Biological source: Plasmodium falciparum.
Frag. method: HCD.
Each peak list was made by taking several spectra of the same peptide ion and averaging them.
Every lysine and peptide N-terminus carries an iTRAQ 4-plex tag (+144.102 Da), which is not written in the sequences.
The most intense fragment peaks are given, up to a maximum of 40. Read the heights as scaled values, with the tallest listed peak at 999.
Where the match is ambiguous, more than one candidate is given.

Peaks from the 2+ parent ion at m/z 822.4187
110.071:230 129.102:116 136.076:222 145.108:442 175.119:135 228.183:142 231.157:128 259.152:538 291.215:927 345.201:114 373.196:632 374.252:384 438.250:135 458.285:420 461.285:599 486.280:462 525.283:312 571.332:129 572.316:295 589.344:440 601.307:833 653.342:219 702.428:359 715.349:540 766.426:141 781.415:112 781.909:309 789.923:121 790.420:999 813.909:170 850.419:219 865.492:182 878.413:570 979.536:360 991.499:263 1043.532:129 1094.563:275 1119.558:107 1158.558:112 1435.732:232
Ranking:
1) NNLDNYIQSM(+15.99)K (prob. 0.99)
Intensity explained: 86%
Ion assignments:
* 136.076 = imm(Y)
* 145.108 = whole tag
* 231.157 = a1
* 259.152 = b1
* 291.215 = y1
* 345.201 = a2
* 373.196 = b2
* 374.252 = y2-CH4SO
* 438.250 = y2
* 458.285 = a3
* 461.285 = y3-CH4SO
* 486.280 = b3
* 525.283 = y3
* 589.344 = y4-CH4SO
* 601.307 = b4
* 653.342 = y4
* 702.428 = y5-CH4SO
* 715.349 = b5
* 766.426 = y5
* 790.420 = prec-CH4SO^2+
* 813.909 = prec-NH3^2+
* 850.419 = a6
* 865.492 = y6-CH4SO
* 878.413 = b6
* 979.536 = y7-CH4SO
* 991.499 = b7
* 1043.532 = y7
* 1094.563 = y8-CH4SO
* 1119.558 = b8
* 1158.558 = y8